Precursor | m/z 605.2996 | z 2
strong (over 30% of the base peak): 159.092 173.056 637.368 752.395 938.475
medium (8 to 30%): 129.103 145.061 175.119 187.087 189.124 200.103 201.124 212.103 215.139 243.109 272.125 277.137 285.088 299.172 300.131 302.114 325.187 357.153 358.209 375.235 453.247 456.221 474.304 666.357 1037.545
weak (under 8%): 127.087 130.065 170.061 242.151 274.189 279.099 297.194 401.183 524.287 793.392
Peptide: [+43.0058]-EVWDYVTVR
Confidence: 99%
Calculated monoisotopic mass: 1208.5826 Da | Error: +1.7 ppm | Share of listed intensity explained: 67% | Protein: Retinoid-inducible serine carboxypeptidase (SCPEP1, Q9HB40) | Organism: Homo sapiens | Measured neutral mass: 1208.585 Da
Fragment matches: 173.056 b1 | 938.475 y7 | 752.395 y6 | 637.368 y5 | 159.092 imm(W) | 175.119 y1 | 145.061 a1 | 1037.545 y8 | 474.304 y4 | 375.235 y3 | 201.124 internal VT | 302.114 internal WD | 272.125 b2 | 358.209 y3-NH3 | 401.183 internal VWD | 279.099 internal DY | 274.189 y2

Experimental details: Sample species: Homo sapiens. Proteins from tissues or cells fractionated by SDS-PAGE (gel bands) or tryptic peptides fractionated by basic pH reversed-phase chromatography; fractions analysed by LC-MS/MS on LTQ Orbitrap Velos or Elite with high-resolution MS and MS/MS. The sample: clinical group: histologically normal; time: adult; material: monocytes; extract: basic reversed-phase peptide fractionation; method: basic reversed-phase fractionation, LTQ Orbitrap Elite; fraction: 13. Digestion of the proteins employed trypsin. Fragmented using HCD.